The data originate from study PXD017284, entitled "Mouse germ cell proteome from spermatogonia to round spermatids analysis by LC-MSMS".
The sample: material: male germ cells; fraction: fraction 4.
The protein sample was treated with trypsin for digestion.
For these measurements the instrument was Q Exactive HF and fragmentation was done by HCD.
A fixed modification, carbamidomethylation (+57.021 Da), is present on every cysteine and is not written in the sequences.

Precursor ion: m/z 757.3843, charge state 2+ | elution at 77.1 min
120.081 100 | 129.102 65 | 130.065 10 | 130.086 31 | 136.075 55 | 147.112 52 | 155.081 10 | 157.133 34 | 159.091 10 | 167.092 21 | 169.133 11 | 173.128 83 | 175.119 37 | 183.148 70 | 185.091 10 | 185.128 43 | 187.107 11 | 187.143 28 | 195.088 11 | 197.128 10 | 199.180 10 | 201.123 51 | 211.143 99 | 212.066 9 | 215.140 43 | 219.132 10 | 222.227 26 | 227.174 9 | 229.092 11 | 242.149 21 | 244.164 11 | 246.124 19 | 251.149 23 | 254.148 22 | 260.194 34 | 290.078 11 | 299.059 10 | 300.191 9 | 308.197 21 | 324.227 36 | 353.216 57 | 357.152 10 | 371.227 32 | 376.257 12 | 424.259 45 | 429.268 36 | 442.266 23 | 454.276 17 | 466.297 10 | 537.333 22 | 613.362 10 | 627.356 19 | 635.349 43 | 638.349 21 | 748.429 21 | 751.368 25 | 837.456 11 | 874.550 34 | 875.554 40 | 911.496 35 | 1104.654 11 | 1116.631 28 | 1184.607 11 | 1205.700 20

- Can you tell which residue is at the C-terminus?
  Residue: lysine (K).

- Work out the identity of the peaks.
  120.081 is imm F; 129.102 is y1-H2O; 130.086 is y1-NH3; 136.075 is imm Y; 147.112 is y1; 173.128 is a2; 201.123 is b2; 229.092 is internal GGN; 260.194 is y2; 635.349 is y6; 748.429 is y7; 911.496 is y8; 1184.607 is y10

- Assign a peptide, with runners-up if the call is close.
  SLECLYLGGNFIK
How sure: very strong, 99%

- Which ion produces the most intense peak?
  The ion observed at m/z 120.081 is imm F. It represents the immonium ion of phenylalanine.

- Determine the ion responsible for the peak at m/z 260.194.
  The peak at m/z 260.194 belongs to y2, i.e. the last 2 residues (IK), charge 1+.